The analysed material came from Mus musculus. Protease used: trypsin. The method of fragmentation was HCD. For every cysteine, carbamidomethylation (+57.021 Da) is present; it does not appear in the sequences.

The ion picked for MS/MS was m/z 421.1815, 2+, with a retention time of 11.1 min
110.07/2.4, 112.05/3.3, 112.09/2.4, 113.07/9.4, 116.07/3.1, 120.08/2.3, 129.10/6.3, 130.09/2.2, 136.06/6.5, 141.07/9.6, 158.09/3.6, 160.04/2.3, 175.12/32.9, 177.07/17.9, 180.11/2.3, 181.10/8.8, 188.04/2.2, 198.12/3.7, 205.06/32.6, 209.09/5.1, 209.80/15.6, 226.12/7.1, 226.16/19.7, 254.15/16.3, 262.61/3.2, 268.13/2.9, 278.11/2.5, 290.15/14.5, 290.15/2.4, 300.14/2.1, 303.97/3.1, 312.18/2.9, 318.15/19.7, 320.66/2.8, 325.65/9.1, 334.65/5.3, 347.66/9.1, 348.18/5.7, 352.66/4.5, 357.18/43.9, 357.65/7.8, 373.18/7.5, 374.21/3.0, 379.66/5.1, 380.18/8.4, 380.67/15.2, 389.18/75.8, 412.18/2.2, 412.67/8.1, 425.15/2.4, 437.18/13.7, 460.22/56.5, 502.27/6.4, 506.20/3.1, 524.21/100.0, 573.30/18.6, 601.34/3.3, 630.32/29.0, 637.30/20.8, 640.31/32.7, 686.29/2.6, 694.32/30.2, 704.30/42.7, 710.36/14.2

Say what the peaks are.
y1 +R 175.12
y2 +D 290.15
y3 +M(+15.99) 437.18
y4 +S 524.21
y4²⁺ 262.61
y5 +L 637.30
y6 +G 694.32
y6²⁺ 347.66
b2 +M(+15.99)G 205.06
b3 +L 318.15
y1-NH3 158.09
y3-CH4SO 373.18
y4-CH4SO 460.22
y4-H2O 506.20
y5-CH4SO 573.30
y6-CH4SO 630.32
b2-CH4SO 141.07
b3-CH4SO 254.15
b3-H2O 300.14
a2 177.07
a3 290.15
prec-CH4SO²⁺ 389.18
prec-H2O²⁺ 412.18
prec-NH3²⁺ 412.67
immonium R-NH3 112.09

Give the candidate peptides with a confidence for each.
M(+15.99)GLSM(+15.99)DR [99%]